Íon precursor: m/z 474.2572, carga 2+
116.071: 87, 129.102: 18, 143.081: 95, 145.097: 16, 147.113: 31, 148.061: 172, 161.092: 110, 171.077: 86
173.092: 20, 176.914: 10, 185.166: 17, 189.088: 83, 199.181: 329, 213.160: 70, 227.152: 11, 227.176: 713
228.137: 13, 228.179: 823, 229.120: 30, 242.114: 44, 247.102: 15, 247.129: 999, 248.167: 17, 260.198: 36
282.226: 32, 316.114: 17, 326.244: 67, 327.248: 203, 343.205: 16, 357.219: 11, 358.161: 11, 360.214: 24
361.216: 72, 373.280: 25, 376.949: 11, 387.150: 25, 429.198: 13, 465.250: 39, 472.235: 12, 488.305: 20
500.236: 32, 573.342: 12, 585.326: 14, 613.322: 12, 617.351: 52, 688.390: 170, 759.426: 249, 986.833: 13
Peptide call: STAAEDLLK
Confidence in the match: 99%
Other candidates: none in contention
Modified residues: none | Monoisotopic mass: 946.4971 Da | Share of listed intensity explained: 19% | Backbone bonds with an ion: 7 of 8 | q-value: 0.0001 | From protein: DNA polymerase sliding clamp (pcn, Q6LWJ8) | Protein positions: 212-220 | Precursor neutral mass: 946.500 Da | Order not shown by the fragments: S1-T2
Assigned peaks:
129.102,y1-H2O
147.113,y1
161.092,a2
171.077,b2-H2O
189.088,b2
242.114,b3-H2O
260.198,y2
373.280,y3
465.250,p-H2O 2+
488.305,y4
617.351,y5
688.390,y6
759.426,y7

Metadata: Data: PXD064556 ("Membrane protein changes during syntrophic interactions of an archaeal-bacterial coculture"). Species listed for the study: Nitratidesulfovibrio vulgaris str. Hildenborough and Methanococcus maripaludis S2. Enzymatic digestion was performed using trypsin. Spectra were acquired by HCD fragmentation; the instrument was Orbitrap Exploris 480.